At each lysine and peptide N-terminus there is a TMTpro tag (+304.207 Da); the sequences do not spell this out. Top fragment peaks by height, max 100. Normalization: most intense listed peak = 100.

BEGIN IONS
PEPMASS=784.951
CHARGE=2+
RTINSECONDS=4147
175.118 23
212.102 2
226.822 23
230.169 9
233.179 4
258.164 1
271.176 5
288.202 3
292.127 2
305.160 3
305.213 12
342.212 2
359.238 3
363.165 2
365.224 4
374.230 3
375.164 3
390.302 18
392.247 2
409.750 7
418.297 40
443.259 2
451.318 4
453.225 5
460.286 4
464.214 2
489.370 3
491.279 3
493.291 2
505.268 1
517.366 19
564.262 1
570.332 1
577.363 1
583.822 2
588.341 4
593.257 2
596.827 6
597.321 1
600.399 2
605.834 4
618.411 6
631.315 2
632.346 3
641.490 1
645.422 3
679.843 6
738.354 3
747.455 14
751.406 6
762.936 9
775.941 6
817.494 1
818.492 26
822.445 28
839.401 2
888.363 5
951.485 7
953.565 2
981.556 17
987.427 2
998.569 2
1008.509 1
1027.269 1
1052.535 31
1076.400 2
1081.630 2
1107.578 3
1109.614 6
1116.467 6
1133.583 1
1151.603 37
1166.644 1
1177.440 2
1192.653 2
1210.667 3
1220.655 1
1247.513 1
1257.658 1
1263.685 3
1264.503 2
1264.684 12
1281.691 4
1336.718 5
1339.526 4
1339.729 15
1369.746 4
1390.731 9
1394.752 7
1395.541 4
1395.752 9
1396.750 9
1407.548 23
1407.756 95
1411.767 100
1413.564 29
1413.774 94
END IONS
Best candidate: LVTEAYQTAIR
Confidence in the match: fairly high
Alternative assignments: IVTEAYQTALR (very low)
PTMs: only the fixed ones
Matched intensity: 37%
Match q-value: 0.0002
Neutral mass: 1567.887 Da
Residues the ladder does not order: none
Assigned peaks, assuming the first:
y1 175.118
y2 288.202
y3 359.238
y4 460.286
y5 588.341
y6 751.406
y7 822.445
y8 951.485
y9 1052.535
y10 1151.603
b1 418.297
b2 517.366
b3 618.411
b4 747.455
b5 818.492
b6 981.556
b7 1109.614
b8 1210.667
b9 1281.691
y2-NH3 271.176
y3-NH3 342.212
y4-NH3 443.259
y5-H2O 570.332
y10-H2O 1133.583
b3-H2O 600.399
b8-H2O 1192.653
b9-H2O 1263.685
a1 390.302
a2 489.370
a6 953.565
precursor-H2O(2+) 775.941
int AYQ 363.165
int AYQT 464.214
tag ion 305.213

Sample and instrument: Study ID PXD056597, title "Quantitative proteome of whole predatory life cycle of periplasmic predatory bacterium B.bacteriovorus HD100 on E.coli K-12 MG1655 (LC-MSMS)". The sample analysed here came from Bdellovibrio bacteriovorus HD100. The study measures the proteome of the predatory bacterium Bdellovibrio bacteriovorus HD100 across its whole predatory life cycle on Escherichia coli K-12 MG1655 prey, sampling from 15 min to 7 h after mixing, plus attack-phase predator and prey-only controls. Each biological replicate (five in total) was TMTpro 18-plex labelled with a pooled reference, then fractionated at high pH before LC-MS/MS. The sample: strain: HD100 and K-12 MG1655; material: cell pellet; genotype: wild type; medium: Ca/HEPES buffer. Digestion: trypsin. Measurements were performed with Orbitrap Fusion Lumos as the instrument.